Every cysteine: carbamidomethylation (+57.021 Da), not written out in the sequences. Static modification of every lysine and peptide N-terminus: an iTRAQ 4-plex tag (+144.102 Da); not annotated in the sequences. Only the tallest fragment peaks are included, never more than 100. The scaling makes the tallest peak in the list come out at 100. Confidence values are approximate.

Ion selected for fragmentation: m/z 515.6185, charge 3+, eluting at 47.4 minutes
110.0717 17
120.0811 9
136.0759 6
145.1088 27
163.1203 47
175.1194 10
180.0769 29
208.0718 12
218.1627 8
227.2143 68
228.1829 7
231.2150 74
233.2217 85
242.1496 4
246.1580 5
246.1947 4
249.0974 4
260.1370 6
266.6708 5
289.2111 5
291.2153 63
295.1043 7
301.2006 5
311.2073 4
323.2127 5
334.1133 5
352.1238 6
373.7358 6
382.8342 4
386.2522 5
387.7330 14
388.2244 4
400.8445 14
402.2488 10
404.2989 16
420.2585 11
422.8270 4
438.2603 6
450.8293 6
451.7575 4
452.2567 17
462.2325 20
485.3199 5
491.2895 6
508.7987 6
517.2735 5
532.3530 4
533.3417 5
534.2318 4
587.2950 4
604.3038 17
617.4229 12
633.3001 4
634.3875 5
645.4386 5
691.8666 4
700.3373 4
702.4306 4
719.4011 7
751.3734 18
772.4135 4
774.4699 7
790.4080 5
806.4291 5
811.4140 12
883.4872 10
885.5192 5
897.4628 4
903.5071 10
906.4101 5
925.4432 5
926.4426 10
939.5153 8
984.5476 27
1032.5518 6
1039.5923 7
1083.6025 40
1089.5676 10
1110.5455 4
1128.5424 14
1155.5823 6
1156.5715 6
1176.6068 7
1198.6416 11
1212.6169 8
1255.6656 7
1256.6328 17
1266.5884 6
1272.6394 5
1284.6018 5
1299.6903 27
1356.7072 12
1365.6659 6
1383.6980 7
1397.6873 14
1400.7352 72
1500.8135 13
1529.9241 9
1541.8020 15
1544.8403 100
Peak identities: nothing assigned
ID: no reliable match
Observed mass: 1543.834 Da

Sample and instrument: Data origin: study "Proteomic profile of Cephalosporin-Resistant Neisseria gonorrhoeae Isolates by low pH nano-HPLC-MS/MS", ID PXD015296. In terms of species, the sample is from Neisseria gonorrhoeae. The study compares the whole-cell proteomes of three extended-spectrum cephalosporin-resistant Neisseria gonorrhoeae clinical isolates with the susceptible reference strain ATCC 49226 to explore resistance mechanisms. All four strains were labelled with iTRAQ 4plex, mixed, and fractionated by high-pH reversed-phase chromatography before low-pH nano-LC-MS/MS. Sample details: material: cells; medium: GC agar; time: 20 h growth; extract: whole-cell lysate, tryptic peptides; itraq channels: reference strain ATCC 49226 (114) and three cephalosporin-resistant clinical isolates (115, 116, 117). Digested with trypsin. The experiment used Q Exactive as its mass spectrometer.